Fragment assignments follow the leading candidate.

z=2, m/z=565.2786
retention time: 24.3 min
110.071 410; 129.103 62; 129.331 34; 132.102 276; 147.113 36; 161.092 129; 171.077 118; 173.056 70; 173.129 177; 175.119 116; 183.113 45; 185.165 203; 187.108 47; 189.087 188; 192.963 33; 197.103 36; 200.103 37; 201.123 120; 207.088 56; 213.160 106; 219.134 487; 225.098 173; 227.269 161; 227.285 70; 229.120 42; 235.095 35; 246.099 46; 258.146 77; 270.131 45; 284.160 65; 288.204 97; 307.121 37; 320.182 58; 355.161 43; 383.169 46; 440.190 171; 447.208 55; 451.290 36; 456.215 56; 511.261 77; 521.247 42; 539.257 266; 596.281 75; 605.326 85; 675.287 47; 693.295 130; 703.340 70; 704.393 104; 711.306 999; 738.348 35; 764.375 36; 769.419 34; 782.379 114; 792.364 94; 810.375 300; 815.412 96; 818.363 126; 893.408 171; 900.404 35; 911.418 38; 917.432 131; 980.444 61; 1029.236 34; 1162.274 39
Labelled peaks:
m/z 132.102: y1
m/z 219.134: y2
m/z 320.182: y3
m/z 225.098: b2
m/z 383.169: b4
m/z 440.190: b5
m/z 539.257: b6
m/z 270.131: b6++
m/z 596.281: b7
m/z 711.306: b8
m/z 810.375: b9
m/z 911.418: b10
m/z 456.215: b10++
m/z 201.123: y2-H2O
m/z 207.088: b2-H2O
m/z 521.247: b6-H2O
m/z 693.295: b8-H2O
m/z 792.364: b9-H2O
m/z 893.408: b10-H2O
m/z 447.208: b10-H2O++
m/z 980.444: b11-H2O
m/z 197.103: a2
m/z 511.261: a6
m/z 782.379: a9
m/z 161.092: internal ST-CO
m/z 171.077: internal ST-H2O
m/z 173.056: internal GD
m/z 189.087: internal ST
m/z 110.071: Imm-H
Best hit: HSTGGVGDVTSL (confident, 99%)
Modifications: none | Precursor error: +1.4 ppm | Explained intensity: 66% | Backbone bonds with an ion: 9 of 11 | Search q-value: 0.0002 | Observed mass: 1128.543 Da | Order taken from the database: H1-S2, T3-G4

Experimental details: Digestion protease: trypsin. Spectra were acquired by HCD fragmentation.